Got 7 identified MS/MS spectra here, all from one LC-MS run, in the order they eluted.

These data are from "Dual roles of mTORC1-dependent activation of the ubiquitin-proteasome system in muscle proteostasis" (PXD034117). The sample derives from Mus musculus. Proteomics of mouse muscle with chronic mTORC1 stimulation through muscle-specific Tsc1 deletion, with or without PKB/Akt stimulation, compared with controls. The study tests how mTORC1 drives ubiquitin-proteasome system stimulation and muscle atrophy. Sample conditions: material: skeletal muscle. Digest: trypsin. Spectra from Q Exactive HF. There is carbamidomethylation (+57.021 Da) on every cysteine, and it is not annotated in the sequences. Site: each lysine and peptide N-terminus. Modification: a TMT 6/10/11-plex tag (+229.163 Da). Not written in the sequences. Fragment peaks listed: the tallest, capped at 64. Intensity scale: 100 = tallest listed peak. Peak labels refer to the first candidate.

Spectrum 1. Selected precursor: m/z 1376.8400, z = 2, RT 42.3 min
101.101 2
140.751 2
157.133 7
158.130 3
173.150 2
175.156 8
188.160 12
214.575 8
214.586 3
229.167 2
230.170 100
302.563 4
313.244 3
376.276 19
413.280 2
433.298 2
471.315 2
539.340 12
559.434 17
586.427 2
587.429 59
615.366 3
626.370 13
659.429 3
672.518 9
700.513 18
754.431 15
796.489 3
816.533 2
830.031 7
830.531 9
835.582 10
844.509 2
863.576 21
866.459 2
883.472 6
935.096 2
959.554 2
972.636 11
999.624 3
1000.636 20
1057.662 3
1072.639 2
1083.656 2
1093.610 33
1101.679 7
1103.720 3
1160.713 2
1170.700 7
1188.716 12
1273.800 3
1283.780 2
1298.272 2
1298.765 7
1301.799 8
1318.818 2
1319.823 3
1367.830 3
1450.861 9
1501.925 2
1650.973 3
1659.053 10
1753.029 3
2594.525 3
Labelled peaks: y1 +K (376.276); y2 +Y (539.340); y3 +S (626.370); y4 +Q (754.431); y5 +E (883.472); y7 +PL (1093.610); y8 +K (1450.861); y10 +SI (1650.973); b1 +K (587.429); b2 +I (700.513); b3 +Y (863.576); b4 +H (1000.636); b5 +T (1101.679); b6 +S (1188.716); b7 +I (1301.799); b8 +K (1659.053); b8++ (830.031); b10++ +PL (935.096); b11++ +E (999.624); b6-H2O (1170.700); b7-H2O (1283.780); a1 (559.434); a2 (672.518); a3 (835.582); a4 (972.636); a6 (1160.713); a7 (1273.800); precursor-NH3++ (1367.830); int. TSIK (659.429); cleaved tag (230.170); b8++ isotope (830.531)
Candidate: KIYHTSIKPLEQSYK selected as M+1
Certainty: 0.99
Runners-up: none

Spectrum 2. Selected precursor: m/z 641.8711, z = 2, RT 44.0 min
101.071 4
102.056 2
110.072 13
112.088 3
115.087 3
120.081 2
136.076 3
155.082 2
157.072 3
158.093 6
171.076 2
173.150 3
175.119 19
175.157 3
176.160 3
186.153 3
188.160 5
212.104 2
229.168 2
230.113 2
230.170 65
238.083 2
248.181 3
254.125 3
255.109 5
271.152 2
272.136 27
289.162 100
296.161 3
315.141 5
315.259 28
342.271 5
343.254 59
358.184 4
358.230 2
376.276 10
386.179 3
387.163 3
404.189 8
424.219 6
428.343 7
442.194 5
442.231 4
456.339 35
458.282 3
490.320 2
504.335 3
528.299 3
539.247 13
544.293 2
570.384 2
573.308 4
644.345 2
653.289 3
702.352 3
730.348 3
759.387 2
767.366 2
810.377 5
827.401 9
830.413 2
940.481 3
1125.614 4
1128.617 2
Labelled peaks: y1 +R (175.119); y2 +N (289.162); y3 +N[Deamidated] (404.189); y6 +PTQ (730.348); y7 +P (827.401); y8 +L (940.481); b1 +L (343.254); b2 +L (456.339); y1-NH3 (158.093); y2-H2O (271.152); y2-NH3 (272.136); y3-H2O (386.179); y3-NH3 (387.163); y7-NH3 (810.377); a1 (315.259); a2 (428.343); int. TQ-H2O (212.104); int. TQ (230.113); int. PPT (296.161); int. PPTQ (424.219); int. PTQN[Deamidated] (442.194); int. PPTQN[Deamidated] (539.247); int. PPTQN[Deamidated]N (653.289); imm. Q (101.071); imm. R-NH3 (112.088); cleaved tag (230.170)
Candidate: LLPPTQN[Deamidated]NR
Certainty: 0.99
Runners-up: none

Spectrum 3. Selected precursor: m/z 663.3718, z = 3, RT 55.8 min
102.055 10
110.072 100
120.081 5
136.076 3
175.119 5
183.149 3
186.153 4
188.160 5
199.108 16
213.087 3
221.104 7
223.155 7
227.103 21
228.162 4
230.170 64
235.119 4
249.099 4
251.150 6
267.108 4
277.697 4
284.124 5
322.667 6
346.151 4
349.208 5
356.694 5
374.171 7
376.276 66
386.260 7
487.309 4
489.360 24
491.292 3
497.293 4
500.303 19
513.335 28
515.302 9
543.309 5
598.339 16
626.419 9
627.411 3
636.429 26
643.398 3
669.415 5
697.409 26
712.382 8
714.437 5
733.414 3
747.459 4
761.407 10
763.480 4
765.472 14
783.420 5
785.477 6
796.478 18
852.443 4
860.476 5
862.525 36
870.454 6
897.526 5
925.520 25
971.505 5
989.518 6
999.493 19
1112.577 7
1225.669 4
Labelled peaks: y1 +K (376.276); y2 +L (489.360); y3 +F (636.429); y4 +E (765.472); y5 +P (862.525); b3 +PST (515.302); b5 +M[Oxidation]V (761.407); b6 +V (860.476); b7 +E (989.518); y4-H2O (747.459); y6-H2O++ (491.292); b3-H2O (497.293); b4-CH4SO (598.339); b5-CH4SO (697.409); b6-CH4SO (796.478); b7-CH4SO (925.520); b7-H2O (971.505); a2 (386.260); a3 (487.309); a5 (733.414); int. PE-CO (199.108); int. PE (227.103); int. HP (235.119); int. EH-H2O (249.099); int. EH (267.108); int. PEF (374.171); imm. E (102.055); imm. H (110.072); imm. F (120.081); cleaved tag (230.170)
Candidate: PSTM[Oxidation]VVEHPEFLK
Certainty: 0.99
Runners-up: none

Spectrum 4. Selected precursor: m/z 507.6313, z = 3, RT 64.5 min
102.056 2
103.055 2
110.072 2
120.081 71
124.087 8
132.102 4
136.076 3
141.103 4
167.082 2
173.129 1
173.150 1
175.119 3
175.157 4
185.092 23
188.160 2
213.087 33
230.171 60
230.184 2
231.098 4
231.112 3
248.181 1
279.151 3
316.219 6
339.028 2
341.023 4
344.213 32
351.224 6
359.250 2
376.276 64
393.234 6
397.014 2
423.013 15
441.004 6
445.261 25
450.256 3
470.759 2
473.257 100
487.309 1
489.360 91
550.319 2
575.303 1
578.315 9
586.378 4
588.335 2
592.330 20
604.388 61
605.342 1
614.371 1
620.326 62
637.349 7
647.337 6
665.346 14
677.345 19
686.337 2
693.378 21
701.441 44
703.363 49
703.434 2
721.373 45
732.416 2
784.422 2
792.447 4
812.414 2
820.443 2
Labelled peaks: y1 +K (376.276); y2 +L (489.360); y3 +D (604.388); y4 +P (701.441); y4++ (351.224); b1 +N (344.213); b2 +E (473.257); b3 +F (620.326); b4 +T (721.373); b5 +V (820.443); y1-NH3 (359.250); y3-H2O (586.378); b4-H2O (703.363); a1 (316.219); a2 (445.261); a3 (592.330); a4 (693.378); a5 (792.447); int. PD-CO (185.092); int. PD (213.087); imm. E (102.056); imm. F (120.081); cleaved tag (230.171)
Candidate: NEFTVPDLK
Certainty: 0.99
Runners-up: none

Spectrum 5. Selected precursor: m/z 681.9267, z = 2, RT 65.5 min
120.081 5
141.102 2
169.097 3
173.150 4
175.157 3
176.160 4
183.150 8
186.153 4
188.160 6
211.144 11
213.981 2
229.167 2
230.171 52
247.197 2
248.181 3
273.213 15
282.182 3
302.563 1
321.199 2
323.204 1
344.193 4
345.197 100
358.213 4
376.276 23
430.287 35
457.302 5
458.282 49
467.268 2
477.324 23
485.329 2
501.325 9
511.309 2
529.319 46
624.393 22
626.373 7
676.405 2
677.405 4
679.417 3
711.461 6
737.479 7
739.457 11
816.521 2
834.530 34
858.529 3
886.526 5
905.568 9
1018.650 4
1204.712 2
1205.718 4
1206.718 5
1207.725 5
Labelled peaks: y1 +K (376.276); y2 +T (477.324); y3 +F (624.393); y4 +L (737.479); y5 +P (834.530); y6 +A (905.568); y7 +I (1018.650); b1 +D (345.197); b2 +I (458.282); b3 +A (529.319); b4 +P (626.373); b5 +L (739.457); b6 +F (886.526); y5-H2O (816.521); b3-H2O (511.309); a2 (430.287); a3 (501.325); a5 (711.461); a6 (858.529); int. AP-CO (141.102); int. AP (169.097); int. PL-CO (183.150); int. PL (211.144); int. IAP (282.182); int. PLF (358.213); imm. F (120.081); cleaved tag (230.171)
Candidate: DIAPLFTK
Certainty: 0.99
Runners-up: none

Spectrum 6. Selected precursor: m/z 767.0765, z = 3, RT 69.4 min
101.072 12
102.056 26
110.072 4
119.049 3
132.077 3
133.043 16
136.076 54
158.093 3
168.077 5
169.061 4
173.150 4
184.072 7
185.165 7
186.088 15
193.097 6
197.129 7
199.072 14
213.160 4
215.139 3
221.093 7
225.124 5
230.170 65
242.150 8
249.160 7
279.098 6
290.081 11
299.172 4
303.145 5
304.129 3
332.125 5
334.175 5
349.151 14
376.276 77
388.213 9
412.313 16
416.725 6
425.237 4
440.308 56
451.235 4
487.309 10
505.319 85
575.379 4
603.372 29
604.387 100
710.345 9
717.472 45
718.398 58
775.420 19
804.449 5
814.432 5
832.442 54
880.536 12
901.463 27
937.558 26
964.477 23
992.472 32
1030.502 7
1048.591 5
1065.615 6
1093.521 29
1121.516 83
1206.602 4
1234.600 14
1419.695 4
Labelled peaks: y1 +K (376.276); y2 +E (505.319); y3 +V (604.387); y4 +I (717.472); y5 +Y (880.536); y6 +G (937.558); y7 +Q (1065.615); b2 +PI (440.308); b3 +Y (603.372); b4 +D (718.398); b5 +G (775.420); b6 +G (832.442); b7 +C (992.472); b8 +E (1121.516); b9 +I (1234.600); y2-H2O (487.309); y7-NH3 (1048.591); b6-H2O (814.432); a2 (412.313); a3 (575.379); a6 (804.449); a7 (964.477); a8 (1093.521); a9 (1206.602); int. QG-CO (158.093); int. IV-CO (185.165); int. QG (186.088); int. GY-CO (193.097); int. IV (213.160); int. GY (221.093); int. IQ (242.150); int. YD (279.098); int. CE (290.081); int. IQG (299.172); int. GYI (334.175); int. QGY (349.151); imm. Q (101.072); imm. E (102.056); imm. C(cam) (133.043); imm. Y (136.076); cleaved tag (230.170)
Candidate: PIYDGGCEIQGYIVEK
Certainty: 0.99
Runners-up: none

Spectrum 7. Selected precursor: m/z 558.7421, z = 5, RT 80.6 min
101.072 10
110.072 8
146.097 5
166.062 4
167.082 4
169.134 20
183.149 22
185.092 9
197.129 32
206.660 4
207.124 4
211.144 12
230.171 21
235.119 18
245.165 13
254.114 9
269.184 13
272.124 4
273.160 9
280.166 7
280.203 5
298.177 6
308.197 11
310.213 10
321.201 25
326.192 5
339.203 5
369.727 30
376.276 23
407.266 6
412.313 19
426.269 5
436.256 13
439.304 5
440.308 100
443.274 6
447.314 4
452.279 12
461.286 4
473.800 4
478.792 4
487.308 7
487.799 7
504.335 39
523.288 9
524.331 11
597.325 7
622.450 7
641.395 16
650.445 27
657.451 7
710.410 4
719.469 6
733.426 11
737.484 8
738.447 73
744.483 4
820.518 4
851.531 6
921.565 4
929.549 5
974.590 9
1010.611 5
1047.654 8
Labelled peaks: y1 +K (376.276); y2 +Q (504.335); y3 +H (641.395); y3++ (321.201); y4 +P (738.447); y4++ (369.727); y5 +I (851.531); y5++ (426.269); y7 +PV (1047.654); y7++ (524.331); b2 +PI (440.308); b4 +PI (650.445); b5 +S (737.484); b8 +TTA (1010.611); y2-NH3 (487.308); b5-H2O (719.469); b6-H2O (820.518); b7-H2O (921.565); a2 (412.313); a4 (622.450); int. SP-H2O (167.082); int. PV-CO (169.134); int. IP-CO (183.149); int. SP (185.092); int. PV (197.129); int. PH-CO (207.124); int. IP (211.144); int. PH (235.119); int. PIS-H2O (280.166); int. PIS (298.177); int. PPI (308.197); int. LPV (310.213); int. PIQ (339.203); int. PLPV (407.266); int. PPIQ (436.256); int. PPIQS (523.288); imm. Q (101.072); imm. H (110.072); cleaved tag (230.171)
Candidate: PIPISTTAPPIQSPLPVIPHQK
Certainty: 0.90
Runners-up: none